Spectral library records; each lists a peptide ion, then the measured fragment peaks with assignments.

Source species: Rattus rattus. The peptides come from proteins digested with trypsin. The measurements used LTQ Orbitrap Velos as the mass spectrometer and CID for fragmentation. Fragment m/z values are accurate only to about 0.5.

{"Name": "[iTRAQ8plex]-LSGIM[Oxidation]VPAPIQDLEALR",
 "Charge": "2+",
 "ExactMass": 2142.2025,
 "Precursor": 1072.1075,
 "ions": {"359.36": [43, "y(3)"],"390.29": [35, "a(1)"],"418.39": [132, "b(1)"],"487.40": [38, "b(2)-H2O"],"505.36": [42, "b(2)"],"544.42": [33, "b(3)-H2O"],"562.40": [87, "b(3)"],"601.45": [174, "y(5)"],"602.41": [50, "y(5) iso1"],"647.50": [74, "a(4)"],"675.51": [185, "b(4)"],"676.55": [53, "b(4) iso1"],"758.57": 186,"759.59": 66,"822.62": [173, "b(5)"],"823.60": [66, "b(5) iso1"],"829.64": 35,"844.59": [26, "y(7)"],"857.69": 193,"858.65": 80,"893.69": [42, "a(6)"],"921.65": [198, "b(6)"],"922.65": [77, "b(6) iso1"],"1025.70": 31,"1031.36": 34,"1040.50": 999,"1041.24": 161,"1089.74": [69, "b(8)"],"1125.76": [28, "y(10)"],"1222.71": [781, "y(11)"],"1223.72": [660, "y(11) iso1"],"1224.72": 112,"1321.79": [133, "y(12)"],"1322.79": [96, "y(12) iso1"],"1404.84": 135,"1405.83": 142,"1468.79": [87, "y(13)"],"1469.81": [70, "y(13) iso1"],"1478.90": 29,"1479.83": 30,"1519.01": 33,"1542.82": [76, "b(12)"],"1543.84": [56, "b(12) iso1"],"1574.92": 58,"1575.86": 62,"1638.92": 62,"1639.90": 57,"1661.94": 103,"1662.92": 151,"1663.85": 41,"1725.98": [182, "y(16)"],"1726.98": [167, "y(16) iso1"],"1727.95": 52,"1775.08": 72,"1776.10": 117,"1777.12": 33,"1785.10": [28, "b(14)"],"1839.07": [62, "b(15)-NH3"],"1839.96": 91,"1840.96": 42,"1905.98": 27,"1924.90": 24,"1968.77": 44,"1969.87": 34}}
Estimated probability: 0.99

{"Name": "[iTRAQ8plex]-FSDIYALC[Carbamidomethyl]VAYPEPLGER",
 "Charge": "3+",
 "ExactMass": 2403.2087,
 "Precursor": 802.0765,
 "ions": {"331.17": 106,"351.43": 28,"361.32": [68, "y(3)"],"397.30": 36,"399.28": [70, "y(7)++"],"466.06": 47,"480.83": [110, "y(8)++"],"501.27": 80,"511.30": [60, "a(2)"],"553.40": [55, "y(5)-H2O"],"554.33": [94, "y(5)-NH3"],"555.35": 47,"557.96": [252, "b(7)++"],"566.54": 62,"571.30": [875, "y(5)"],"572.31": [252, "y(5) iso1"],"592.49": 383,"623.37": 47,"638.02": [337, "b(8)++"],"639.62": 34,"642.10": 932,"642.93": 41,"664.86": 34,"678.43": [52, "b(9)-H2O++"],"682.33": [42, "y(6)-H2O"],"686.43": 46,"687.69": [467, "b(9)++"],"688.52": 67,"700.48": [53, "y(6)"],"701.47": [29, "y(6) iso1"],"702.51": [29, "y(12)++"],"713.61": 33,"723.17": [999, "b(10)++"],"724.14": 34,"761.54": 38,"762.47": 56,"763.45": 38,"767.53": [53, "b(4)"],"804.79": 79,"917.37": 31,"918.09": 49,"930.59": [117, "b(5)"],"958.92": 27,"960.54": [790, "y(8)"],"961.51": [345, "y(8) iso1"],"962.55": 35,"1001.58": [136, "b(6)"],"1002.55": [75, "b(6) iso1"],"1022.80": 61,"1031.56": [176, "y(9)"],"1032.59": [134, "y(9) iso1"],"1114.60": [260, "b(7)"],"1115.68": [269, "b(17)++"],"1130.55": [40, "y(10)"],"1131.65": [29, "y(10) iso1"],"1183.65": 119,"1184.65": 57,"1274.63": [93, "b(8)"],"1275.73": [48, "b(8) iso1"],"1374.73": 28,"1444.71": [118, "b(10)"],"1445.74": 135,"1607.65": 47,"1608.85": 114}}
Estimated probability: 0.99